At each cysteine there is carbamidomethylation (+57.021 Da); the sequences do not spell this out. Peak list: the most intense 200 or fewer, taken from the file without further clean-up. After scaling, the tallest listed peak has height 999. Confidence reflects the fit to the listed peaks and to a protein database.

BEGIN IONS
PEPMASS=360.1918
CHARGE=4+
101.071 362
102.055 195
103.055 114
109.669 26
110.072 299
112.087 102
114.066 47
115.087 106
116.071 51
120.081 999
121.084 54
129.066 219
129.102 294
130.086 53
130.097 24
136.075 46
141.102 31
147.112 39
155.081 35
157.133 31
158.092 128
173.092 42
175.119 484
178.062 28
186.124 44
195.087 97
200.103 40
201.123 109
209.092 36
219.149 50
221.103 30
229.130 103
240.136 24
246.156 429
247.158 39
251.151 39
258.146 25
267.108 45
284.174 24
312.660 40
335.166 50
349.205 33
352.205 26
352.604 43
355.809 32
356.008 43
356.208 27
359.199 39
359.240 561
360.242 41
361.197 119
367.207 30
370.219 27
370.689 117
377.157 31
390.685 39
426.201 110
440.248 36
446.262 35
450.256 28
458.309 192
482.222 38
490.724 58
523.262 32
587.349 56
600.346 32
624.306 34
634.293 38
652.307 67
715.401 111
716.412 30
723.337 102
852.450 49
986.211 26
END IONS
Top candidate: AGAEKEHQEVLAR - high
Modifications: none
Precursor mass error: +0.6 ppm
Explained intensity: 44%
Backbone bonds with an ion: 7 of 12
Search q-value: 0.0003
Protein match: Eukaryotic translation initiation factor 3 subunit A (eif3a, Q7RWT1)
Species: Neurospora crassa
Order not shown by the fragments: A1-G2, E4-H7, V10-L11
Ions assigned:
175.119  y1
246.156  y2
458.309  y4
587.349  y5
715.401  y6
129.066  b2
200.103  b3
723.337  b7
426.201  b8²⁺
490.724  b9²⁺
158.092  y1-NH3
229.130  y2-NH3
349.205  y6-H2O²⁺
101.071  a2
240.136  internal EK-H2O
258.146  internal EK
267.108  internal EH
523.262  internal KEHQ
102.055  imm. E
110.072  imm. H
112.087  imm. R-NH3
247.158  y2 isotope

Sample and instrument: The sample was taken from Neurospora crassa. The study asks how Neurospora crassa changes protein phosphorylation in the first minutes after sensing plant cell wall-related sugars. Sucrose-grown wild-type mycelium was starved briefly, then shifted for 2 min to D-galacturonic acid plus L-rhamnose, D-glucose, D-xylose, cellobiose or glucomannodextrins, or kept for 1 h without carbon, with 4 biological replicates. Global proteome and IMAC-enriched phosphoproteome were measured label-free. Experimental condition: strain: FGSC 2489; genotype: wild type; medium: Vogel's salts, pre-grown on 2% sucrose; treatment: glucomannodextrins; dose: 2 mM; time: 2 minute. Cleaved with trypsin. Measurements were performed with Q Exactive as the instrument.